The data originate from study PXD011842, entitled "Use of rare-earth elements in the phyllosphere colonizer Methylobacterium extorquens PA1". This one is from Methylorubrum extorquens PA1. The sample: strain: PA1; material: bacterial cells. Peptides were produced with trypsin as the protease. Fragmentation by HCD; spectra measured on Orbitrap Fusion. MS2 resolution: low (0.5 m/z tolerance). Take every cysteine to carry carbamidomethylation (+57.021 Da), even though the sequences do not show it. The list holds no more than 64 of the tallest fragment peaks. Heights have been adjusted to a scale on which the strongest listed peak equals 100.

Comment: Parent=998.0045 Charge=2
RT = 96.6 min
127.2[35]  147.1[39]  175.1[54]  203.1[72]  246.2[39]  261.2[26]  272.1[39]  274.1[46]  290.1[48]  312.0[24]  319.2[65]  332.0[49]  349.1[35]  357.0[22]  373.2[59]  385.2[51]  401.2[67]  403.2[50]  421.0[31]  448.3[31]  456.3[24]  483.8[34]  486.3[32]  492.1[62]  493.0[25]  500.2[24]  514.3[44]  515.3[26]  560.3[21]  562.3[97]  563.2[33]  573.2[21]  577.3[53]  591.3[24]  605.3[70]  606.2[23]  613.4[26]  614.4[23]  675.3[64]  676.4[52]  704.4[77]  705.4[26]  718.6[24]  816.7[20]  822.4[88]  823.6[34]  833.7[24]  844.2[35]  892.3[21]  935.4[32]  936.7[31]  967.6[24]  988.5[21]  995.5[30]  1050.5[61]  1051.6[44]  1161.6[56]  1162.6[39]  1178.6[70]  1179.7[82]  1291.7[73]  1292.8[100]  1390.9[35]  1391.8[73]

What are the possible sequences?
AMECIVIQDLFLNETAK (99%)

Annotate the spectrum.
y1: 147.1
a2: 175.1
b2: 203.1
y3: 319.2
b3: 332.0
y4: 448.3
b4: 492.1
b4 13C: 493.0
y5: 562.3
y5 13C: 563.2
b5: 605.3
b5 13C: 606.2
y6: 675.3
b6: 704.4
b6 13C: 705.4
y7: 822.4
y8: 935.4
y9: 1050.5
y9 13C: 1051.6
y10: 1178.6
y11: 1291.7
y12: 1390.9

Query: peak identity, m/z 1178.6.
For m/z 1178.6, the assignment is y10: the last 10 residues (QDLFLNETAK), charge 1+.

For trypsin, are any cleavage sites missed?
No missed sites.